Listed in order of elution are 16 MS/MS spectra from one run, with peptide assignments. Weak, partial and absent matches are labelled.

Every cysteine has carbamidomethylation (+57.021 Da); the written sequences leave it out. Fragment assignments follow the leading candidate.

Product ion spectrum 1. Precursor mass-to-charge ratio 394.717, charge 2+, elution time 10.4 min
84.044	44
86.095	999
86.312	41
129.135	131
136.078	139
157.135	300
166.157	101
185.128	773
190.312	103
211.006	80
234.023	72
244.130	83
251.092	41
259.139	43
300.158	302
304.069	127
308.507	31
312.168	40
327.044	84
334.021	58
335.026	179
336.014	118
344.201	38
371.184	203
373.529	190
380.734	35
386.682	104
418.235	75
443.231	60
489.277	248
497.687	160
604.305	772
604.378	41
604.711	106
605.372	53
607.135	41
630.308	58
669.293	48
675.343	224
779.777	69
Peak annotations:
418.24	y4
489.28	y5
604.31	y6
675.34	y7
185.13	b2
300.16	b3
259.14	y2-NH3
157.14	a2
244.13	internal-AAT
86.10	L/I immonium
Sequences that fit:
- LADAAATR, probability 0.95
PTMs: none
Share of listed intensity explained: 60%

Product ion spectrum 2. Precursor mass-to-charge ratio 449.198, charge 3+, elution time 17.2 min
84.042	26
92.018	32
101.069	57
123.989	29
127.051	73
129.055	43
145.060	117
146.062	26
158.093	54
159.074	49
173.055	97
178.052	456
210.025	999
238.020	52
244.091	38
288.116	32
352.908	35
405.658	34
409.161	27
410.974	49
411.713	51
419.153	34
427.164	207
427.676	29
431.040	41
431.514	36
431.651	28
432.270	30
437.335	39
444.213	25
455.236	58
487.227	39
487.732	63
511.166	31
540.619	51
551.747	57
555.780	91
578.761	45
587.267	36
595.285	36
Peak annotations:
587.27	y4
487.23	y8(2+)
551.75	y9(2+)
173.06	b2
244.09	b3
158.09	y1-NH3
145.06	a2
101.07	Q immonium
146.06	a2 isotope
Sequences that fit:
- GDAESDLAHQM(+15.99)R, probability 0.90
PTMs: oxidation on M11
Share of listed intensity explained: 16%

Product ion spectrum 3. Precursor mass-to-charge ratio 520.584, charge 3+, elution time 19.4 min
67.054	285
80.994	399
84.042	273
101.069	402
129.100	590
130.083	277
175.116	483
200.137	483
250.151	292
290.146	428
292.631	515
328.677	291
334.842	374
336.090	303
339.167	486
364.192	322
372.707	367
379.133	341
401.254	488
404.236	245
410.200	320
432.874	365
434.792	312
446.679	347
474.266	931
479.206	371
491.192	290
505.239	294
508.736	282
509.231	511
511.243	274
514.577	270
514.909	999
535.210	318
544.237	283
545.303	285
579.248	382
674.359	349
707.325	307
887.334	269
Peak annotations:
175.12	y1
290.15	y2
474.27	y4
545.30	y5
372.71	y7(2+)
579.25	b11(2+)
328.68	y6-NH3(2+)
364.19	y7-NH3(2+)
707.33	y13-H2O(2+)
101.07	a1
514.58	p-H2O(3+)
514.91	p-NH3(3+)
Sequences that fit:
- QEGKDEEAQAAIDR, probability 0.90
PTMs: none
Share of listed intensity explained: 36%

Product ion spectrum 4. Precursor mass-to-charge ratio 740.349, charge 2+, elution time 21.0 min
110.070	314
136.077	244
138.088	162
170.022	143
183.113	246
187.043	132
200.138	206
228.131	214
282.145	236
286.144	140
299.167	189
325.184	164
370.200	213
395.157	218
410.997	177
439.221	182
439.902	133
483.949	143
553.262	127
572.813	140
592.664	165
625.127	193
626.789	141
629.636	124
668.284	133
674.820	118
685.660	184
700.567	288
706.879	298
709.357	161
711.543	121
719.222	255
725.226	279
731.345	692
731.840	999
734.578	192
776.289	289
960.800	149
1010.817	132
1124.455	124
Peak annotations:
439.22	y3
626.79	y11(2+)
228.13	b2
299.17	b3
282.15	b3-NH3
553.26	b6-H2O
200.14	a2
731.35	p-H2O(2+)
731.84	p-NH3(2+)
110.07	H immonium
136.08	Y immonium
Sequences that fit:
- QVAASNHMTTYEK, probability 0.85
PTMs: none
Share of listed intensity explained: 40%

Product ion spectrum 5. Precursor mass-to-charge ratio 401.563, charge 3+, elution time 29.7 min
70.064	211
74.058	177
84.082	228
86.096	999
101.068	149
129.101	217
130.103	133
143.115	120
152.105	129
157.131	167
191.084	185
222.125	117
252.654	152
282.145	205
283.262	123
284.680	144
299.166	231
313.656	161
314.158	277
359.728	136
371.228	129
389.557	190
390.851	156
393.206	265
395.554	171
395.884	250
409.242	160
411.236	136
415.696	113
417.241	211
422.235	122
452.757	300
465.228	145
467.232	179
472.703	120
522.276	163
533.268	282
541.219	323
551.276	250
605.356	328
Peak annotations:
605.36	y5
359.73	y6(2+)
417.24	y7(2+)
452.76	y8(2+)
299.17	b3
129.10	y1-H2O
282.15	b3-NH3
467.23	b5-H2O
395.55	p-H2O(3+)
395.88	p-NH3(3+)
84.08	K-NH3 immonium
86.10	L/I immonium
Sequences that fit:
- QGIADLTTQKK, probability 0.90
PTMs: none
Share of listed intensity explained: 42%

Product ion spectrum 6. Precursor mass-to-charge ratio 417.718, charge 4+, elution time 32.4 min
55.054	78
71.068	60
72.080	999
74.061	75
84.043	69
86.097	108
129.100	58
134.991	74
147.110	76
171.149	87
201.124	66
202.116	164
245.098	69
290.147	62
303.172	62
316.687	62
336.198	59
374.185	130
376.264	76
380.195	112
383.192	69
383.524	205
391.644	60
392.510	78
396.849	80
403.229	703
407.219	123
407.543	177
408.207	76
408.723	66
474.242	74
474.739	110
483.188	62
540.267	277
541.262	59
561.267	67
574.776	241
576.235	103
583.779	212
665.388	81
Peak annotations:
290.15	y2
403.23	y3
202.12	y3(2+)
540.27	b10(2+)
583.78	b11(2+)
474.24	b9-H2O(2+)
474.74	b9-NH3(2+)
574.78	b11-H2O(2+)
72.08	V immonium
86.10	L/I immonium
Sequences that fit:
- VRDALHESGNSVLDR, probability 0.90
PTMs: none
Share of listed intensity explained: 54%

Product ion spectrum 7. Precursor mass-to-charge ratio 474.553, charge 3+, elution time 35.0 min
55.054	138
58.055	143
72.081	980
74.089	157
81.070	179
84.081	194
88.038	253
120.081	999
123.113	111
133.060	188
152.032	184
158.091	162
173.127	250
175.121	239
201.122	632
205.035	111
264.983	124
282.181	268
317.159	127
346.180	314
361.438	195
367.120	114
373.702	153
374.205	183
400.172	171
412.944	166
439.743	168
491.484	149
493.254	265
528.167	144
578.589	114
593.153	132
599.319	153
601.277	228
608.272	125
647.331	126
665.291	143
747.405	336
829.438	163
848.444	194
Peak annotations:
175.12	y1
346.18	y3
493.25	y4
608.27	y5
665.29	y6
158.09	y1-NH3
72.08	V immonium
88.04	D immonium
120.08	F immonium
Sequences that fit:
- VLDNAEDGDFGNR, probability 0.90
PTMs: none
Share of listed intensity explained: 38%

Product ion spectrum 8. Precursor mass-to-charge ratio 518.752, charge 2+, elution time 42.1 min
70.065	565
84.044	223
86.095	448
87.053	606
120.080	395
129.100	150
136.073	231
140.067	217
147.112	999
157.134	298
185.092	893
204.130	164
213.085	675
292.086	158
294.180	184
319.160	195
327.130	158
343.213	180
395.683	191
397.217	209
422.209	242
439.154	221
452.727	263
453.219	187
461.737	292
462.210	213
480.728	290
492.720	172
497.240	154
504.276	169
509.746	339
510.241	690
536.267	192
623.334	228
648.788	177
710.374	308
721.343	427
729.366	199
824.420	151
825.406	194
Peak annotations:
147.11	y1
294.18	y2
623.33	y5
710.37	y6
824.42	y7
213.09	b2
327.13	b3
504.28	y4-H2O
452.73	y8-NH3(2+)
185.09	a2
509.75	p-H2O(2+)
510.24	p-NH3(2+)
70.07	P immonium
86.10	L/I immonium
120.08	F immonium
Sequences that fit:
- DPNSTDLFK, probability 0.99
PTMs: none
Share of listed intensity explained: 53%

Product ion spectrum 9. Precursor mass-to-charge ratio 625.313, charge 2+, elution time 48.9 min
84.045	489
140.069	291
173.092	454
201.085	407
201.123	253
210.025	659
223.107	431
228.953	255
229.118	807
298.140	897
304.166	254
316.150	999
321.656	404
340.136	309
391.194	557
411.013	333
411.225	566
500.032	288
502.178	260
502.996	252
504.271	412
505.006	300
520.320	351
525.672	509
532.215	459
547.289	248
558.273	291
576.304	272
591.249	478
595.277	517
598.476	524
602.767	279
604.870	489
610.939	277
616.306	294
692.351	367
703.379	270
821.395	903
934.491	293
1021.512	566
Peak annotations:
304.17	y2
391.19	y3
504.27	y4
692.35	y6
821.40	y7
934.49	y8
1021.51	y9
229.12	b2
316.15	b3
558.27	b5
298.14	b3-H2O
411.23	b4-H2O
201.12	a2
616.31	p-H2O(2+)
84.05	E-H2O immonium
Sequences that fit:
- LDSIESTLSER, probability 0.90
PTMs: none
Share of listed intensity explained: 46%

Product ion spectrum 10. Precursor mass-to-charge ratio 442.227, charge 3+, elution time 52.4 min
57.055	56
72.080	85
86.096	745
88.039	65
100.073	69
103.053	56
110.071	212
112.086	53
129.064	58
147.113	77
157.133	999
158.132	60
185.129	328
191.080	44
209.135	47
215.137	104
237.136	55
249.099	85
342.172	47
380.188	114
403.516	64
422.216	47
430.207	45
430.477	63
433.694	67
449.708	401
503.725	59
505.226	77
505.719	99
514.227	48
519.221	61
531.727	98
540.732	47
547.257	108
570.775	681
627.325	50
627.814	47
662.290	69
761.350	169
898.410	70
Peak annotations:
547.26	y4
662.29	y5
761.35	y6
898.41	y7
449.71	y7(2+)
514.23	y8(2+)
570.78	y9(2+)
627.33	y10(2+)
185.13	b2
505.23	y8-H2O(2+)
505.72	y8-NH3(2+)
157.13	a2
380.19	internal-IEH
72.08	V immonium
86.10	L/I immonium
88.04	D immonium
110.07	H immonium
112.09	R-NH3 immonium
Sequences that fit:
- AIIEHVDDAWR, probability 0.99
PTMs: none
Share of listed intensity explained: 76%

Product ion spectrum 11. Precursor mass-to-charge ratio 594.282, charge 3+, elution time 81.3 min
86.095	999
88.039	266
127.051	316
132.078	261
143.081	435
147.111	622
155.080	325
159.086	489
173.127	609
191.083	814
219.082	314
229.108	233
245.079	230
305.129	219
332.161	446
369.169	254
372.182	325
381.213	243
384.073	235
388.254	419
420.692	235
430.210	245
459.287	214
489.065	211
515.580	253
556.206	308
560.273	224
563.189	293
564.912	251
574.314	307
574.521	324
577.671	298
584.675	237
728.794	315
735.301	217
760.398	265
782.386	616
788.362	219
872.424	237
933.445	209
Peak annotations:
147.11	y1
388.25	y4
459.29	y5
574.31	y6
760.40	y7
219.08	b2
372.18	y7-NH3(2+)
191.08	a2
86.10	L/I immonium
88.04	D immonium
Sequences that fit:
- SMPAYLDAGDWDAAGIK, probability 0.90
PTMs: none
Share of listed intensity explained: 34%

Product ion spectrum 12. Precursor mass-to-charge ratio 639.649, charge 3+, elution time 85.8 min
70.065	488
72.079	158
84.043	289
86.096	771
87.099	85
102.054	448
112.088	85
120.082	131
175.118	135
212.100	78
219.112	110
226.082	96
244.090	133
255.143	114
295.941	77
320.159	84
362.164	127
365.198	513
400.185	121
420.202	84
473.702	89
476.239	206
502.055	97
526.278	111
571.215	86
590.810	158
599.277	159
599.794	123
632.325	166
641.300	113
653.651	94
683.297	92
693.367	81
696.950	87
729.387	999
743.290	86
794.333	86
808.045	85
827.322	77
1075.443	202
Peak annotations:
175.12	y1
476.24	y4
632.33	y6
729.39	y7
365.20	y7(2+)
219.11	b2
320.16	b3
1075.44	b8
226.08	internal-NE-H2O
244.09	internal-NE
70.07	P immonium
72.08	V immonium
84.04	E-H2O immonium
86.10	L/I immonium
102.05	E immonium
112.09	R-NH3 immonium
120.08	F immonium
87.10	L/I immonium isotope
Sequences that fit:
- FATWYYNELPGVSVDR, probability 0.90
PTMs: none
Share of listed intensity explained: 70%

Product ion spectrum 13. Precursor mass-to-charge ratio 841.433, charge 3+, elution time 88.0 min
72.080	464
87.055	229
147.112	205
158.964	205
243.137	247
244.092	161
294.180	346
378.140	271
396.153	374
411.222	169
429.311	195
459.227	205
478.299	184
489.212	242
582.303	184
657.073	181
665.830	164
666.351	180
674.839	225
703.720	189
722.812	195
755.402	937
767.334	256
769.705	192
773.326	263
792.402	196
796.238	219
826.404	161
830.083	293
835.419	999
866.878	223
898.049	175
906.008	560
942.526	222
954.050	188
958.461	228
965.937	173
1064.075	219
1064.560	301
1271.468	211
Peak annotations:
147.11	y1
294.18	y2
478.30	y4
666.35	y11(2+)
906.01	y16(2+)
1064.08	y19(2+)
755.40	y20(3+)
396.15	b3
958.46	b17(2+)
378.14	b3-H2O
665.83	b12-NH3(2+)
835.42	p-H2O(3+)
72.08	V immonium
87.06	N immonium
Sequences that fit:
- EEHMNAPGLVIRPDEVQEALFK, probability 0.90
PTMs: none
Share of listed intensity explained: 49%

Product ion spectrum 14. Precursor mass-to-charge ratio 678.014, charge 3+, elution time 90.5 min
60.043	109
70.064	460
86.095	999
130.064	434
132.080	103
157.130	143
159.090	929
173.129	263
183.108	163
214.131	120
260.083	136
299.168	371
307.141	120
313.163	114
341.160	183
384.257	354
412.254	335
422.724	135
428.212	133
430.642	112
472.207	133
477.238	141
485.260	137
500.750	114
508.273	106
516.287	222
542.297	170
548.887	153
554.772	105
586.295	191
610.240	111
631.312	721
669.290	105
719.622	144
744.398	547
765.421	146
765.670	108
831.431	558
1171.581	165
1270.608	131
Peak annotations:
516.29	y5
631.31	y6
744.40	y7
831.43	y8
1171.58	y11
586.30	y11(2+)
299.17	b3
412.25	b4
214.13	y2-H2O
500.75	y9-NH3(2+)
542.30	b5-NH3
1270.61	b13-H2O
384.26	a4
341.16	internal-PGW
60.04	S immonium
70.06	P immonium
86.10	L/I immonium
159.09	W immonium
Sequences that fit:
- LANLFGGSTPGWSIDANVGR, probability 0.90
PTMs: none
Share of listed intensity explained: 67%

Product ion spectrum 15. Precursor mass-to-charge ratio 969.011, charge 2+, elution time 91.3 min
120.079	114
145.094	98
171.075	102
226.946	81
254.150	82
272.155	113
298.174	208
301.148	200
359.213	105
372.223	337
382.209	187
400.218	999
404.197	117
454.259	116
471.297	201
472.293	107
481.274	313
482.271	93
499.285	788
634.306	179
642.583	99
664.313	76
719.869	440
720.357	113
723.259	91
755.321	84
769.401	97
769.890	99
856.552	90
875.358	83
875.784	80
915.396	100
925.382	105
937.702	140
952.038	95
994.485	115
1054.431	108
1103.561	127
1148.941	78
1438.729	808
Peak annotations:
634.31	y6
994.49	y10
1438.73	y14
719.87	y14(2+)
769.40	y15(2+)
400.22	b5
499.29	b6
382.21	b5-H2O
481.27	b6-H2O
372.22	a5
301.15	internal-GATA
120.08	F immonium
Sequences that fit:
- VGATAVPIFSGFGVDATATR, probability 0.60

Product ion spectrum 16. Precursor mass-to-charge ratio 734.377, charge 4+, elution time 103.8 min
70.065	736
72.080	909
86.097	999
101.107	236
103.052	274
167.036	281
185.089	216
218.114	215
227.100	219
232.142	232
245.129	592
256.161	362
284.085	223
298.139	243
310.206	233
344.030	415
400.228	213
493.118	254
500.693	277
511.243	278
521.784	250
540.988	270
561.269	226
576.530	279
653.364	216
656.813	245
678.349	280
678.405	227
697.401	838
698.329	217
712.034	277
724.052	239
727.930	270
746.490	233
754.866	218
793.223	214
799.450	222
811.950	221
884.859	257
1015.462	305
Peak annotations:
697.40	y6
521.78	y9(2+)
811.95	y15(2+)
656.81	b12(2+)
754.87	b14(2+)
298.14	internal-PEA
653.36	internal-PFTPPL
70.07	P immonium
72.08	V immonium
86.10	L/I immonium
101.11	K immonium
Sequences that fit:
- LYQTGHSLDPEAPVIGVDPFTPPLWGK, probability 0.60

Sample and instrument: This one is from Haloferax mediterranei ATCC 33500. Conditions of this sample: strain: R-4 (ATCC 33500); material: membrane fraction (detergent micelles); genotype: wild type; treatment: anaerobic with 50 mM nitrate (denitrifying); time: 6 days anaerobic incubation; medium: 20% salt water with 0.5% yeast extract; extract: Triton X-100 solubilised membrane proteins; method: reversed-phase peptide LC, positive ESI QTOF, Auto MS/MS. Peptides were generated by digestion with trypsin. The method of fragmentation was CID.